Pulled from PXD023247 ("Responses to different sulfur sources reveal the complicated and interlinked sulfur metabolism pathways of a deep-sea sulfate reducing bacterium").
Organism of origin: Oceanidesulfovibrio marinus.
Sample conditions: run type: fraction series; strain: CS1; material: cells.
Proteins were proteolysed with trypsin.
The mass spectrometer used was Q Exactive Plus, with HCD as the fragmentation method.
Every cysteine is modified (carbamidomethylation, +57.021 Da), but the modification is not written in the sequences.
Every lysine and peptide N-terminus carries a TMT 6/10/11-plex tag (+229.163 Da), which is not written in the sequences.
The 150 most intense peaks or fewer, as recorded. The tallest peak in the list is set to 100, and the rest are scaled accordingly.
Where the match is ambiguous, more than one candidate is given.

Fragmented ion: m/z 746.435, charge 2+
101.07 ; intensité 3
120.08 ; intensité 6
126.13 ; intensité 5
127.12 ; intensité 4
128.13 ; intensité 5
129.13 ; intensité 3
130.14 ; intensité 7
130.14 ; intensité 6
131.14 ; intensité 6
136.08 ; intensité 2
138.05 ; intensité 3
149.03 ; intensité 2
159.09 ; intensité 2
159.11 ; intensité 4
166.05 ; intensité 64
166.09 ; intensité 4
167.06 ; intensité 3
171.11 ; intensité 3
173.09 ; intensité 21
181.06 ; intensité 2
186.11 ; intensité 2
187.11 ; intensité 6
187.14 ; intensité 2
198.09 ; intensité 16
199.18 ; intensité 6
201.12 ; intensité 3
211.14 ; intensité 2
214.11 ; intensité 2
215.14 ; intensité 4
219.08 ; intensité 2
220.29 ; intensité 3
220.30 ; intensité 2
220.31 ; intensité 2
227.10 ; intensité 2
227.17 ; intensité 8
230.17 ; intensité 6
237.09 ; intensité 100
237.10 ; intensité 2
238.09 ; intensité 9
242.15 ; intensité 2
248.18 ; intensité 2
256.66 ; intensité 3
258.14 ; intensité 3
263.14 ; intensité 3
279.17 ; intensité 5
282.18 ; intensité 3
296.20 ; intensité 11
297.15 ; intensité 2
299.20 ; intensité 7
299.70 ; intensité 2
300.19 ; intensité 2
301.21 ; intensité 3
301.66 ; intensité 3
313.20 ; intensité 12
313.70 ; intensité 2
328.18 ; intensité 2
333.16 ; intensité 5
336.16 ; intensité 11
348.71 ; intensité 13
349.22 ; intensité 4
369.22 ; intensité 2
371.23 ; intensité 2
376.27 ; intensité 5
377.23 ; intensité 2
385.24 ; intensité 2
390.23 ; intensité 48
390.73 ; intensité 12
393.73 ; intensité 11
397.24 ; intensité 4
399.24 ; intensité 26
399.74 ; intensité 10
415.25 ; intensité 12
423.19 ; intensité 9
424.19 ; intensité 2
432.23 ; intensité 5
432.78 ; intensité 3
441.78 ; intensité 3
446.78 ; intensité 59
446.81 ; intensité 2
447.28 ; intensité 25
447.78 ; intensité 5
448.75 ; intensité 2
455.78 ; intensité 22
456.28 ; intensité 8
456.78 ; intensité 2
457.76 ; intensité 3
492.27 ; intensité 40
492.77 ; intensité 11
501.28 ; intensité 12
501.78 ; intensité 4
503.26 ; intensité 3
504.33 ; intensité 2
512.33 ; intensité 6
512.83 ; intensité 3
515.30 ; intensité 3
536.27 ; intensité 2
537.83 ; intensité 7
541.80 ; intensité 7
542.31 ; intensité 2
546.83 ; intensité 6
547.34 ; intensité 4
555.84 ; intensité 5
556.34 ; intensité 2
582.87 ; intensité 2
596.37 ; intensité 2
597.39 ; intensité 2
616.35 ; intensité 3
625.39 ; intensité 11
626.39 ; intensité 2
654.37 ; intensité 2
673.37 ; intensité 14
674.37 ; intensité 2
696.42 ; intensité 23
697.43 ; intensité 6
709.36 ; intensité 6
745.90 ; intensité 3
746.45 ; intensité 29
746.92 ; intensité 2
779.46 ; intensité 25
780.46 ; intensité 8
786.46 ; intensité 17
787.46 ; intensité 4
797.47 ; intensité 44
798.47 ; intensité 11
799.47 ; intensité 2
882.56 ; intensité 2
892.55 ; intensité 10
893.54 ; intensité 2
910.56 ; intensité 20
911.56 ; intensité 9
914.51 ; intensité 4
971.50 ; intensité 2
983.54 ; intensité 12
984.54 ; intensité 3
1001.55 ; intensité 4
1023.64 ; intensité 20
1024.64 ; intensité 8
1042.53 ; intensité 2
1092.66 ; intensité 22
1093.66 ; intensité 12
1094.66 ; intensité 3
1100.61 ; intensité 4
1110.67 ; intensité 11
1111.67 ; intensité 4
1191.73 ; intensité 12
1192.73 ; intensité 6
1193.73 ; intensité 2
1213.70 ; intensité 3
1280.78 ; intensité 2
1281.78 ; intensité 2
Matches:
1) AVDTGLQSVLLF - high
Modified residues: only the fixed ones
Matched intensity: 11%
Species: Oceanidesulfovibrio marinus
Order taken from the database: V2-D3
Matched peaks: [(101.07, "Q immonium"), (120.08, "F immonium"), (126.13, "tag reporter"), (127.12, "tag reporter"), (128.13, "tag reporter"), (129.13, "tag reporter"), (130.14, "tag reporter"), (130.14, "tag reporter"), (131.14, "tag reporter"), (166.09, "y1"), (230.17, "cleaved tag"), (279.17, "y2"), (301.21, "b1"), (515.30, "b3"), (616.35, "b4"), (673.37, "b5"), (674.37, "b5 M+1"), (786.46, "b6"), (787.46, "b6 M+1"), (914.51, "b7"), (983.54, "b8-18"), (984.54, "b8-18 M+1"), (1001.55, "b8"), (1100.61, "b9"), (1213.70, "b10")]